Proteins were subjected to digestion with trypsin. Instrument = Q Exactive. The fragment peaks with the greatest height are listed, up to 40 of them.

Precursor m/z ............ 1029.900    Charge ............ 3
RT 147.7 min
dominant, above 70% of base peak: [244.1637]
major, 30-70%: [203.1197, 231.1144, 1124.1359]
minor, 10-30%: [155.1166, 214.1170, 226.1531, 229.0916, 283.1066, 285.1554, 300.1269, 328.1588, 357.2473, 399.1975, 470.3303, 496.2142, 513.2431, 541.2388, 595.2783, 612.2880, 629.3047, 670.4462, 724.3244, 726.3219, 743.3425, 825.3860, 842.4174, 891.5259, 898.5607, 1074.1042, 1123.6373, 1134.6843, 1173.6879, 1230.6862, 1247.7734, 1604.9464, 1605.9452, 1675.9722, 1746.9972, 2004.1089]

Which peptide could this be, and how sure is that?
VMVNNANVVATDIAASNGVIHVIDTVLLPK (0.99)

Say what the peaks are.
244.1637 (y2); 231.1144 (b2); 203.1197 (a2); 1124.1359 (y22(2+) iso1); 357.2473 (y3); 1123.6373 (y22(2+)); 612.2880 (b6-NH3); 399.1975 (int VNNA); 726.3219 (b7-NH3); 1074.1042 (y21(2+)); 1134.6843 (y10); 300.1269 (int NNA); 825.3860 (b8-NH3); 226.1531 (y2-H2O); 1746.9972 (y17); 214.1170 (int VN); 1247.7734 (y11); 1675.9722 (y16); 541.2388 (b5-NH3); 842.4174 (b8); 1605.9452 (y15 iso1); 670.4462 (y6); 743.3425 (b7); 229.0916 (int NN); 1604.9464 (y15); 328.1588 (int VNN); 629.3047 (b6); 898.5607 (y8); 285.1554 (int ANV); 470.3303 (y4)

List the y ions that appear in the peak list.
y2, y3, y4, y6, y8, y10, y11, y15, y16, y17, y21 and y22.

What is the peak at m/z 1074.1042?
At m/z 1074.1042 the ion is y21(2+), which denotes the last 21 residues (ATDIAASNGVIHVIDTVLLPK), charge 2+.